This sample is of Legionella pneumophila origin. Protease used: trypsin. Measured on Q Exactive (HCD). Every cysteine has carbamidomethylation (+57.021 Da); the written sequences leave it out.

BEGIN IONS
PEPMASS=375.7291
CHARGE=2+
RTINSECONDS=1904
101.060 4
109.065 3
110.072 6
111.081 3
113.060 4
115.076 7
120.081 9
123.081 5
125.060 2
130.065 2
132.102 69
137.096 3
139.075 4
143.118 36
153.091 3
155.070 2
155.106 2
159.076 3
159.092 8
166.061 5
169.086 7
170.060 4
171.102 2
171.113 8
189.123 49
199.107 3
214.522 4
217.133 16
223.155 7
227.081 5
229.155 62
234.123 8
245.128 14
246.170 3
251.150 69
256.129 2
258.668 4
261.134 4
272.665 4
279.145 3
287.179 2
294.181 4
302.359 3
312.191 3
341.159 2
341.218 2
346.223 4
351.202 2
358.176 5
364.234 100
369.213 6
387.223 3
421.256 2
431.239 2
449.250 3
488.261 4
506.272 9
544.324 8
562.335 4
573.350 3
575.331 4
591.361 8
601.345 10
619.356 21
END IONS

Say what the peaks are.
110.07 → imm. H
132.10 → y(1)
159.08 → TG internal
171.11 → y(2)-H2O
189.12 → y(2)
199.11 → PT internal
223.16 → a(2)
251.15 → b(2)
256.13 → PTG internal
272.67 → b(5)-H2O^2+
294.18 → LPT-H2O internal
312.19 → LPT internal
346.22 → b(3)-H2O
364.23 → b(3)
369.21 → y(4)-H2O
387.22 → y(4)
449.25 → HLPT internal
544.32 → b(5)-H2O
562.34 → b(5)
591.36 → a(6)
601.35 → b(6)-H2O
619.36 → b(6)

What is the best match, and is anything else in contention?
1) LHLPTGL (confidence 0.85)

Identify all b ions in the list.
b2, b3, b5 and b6.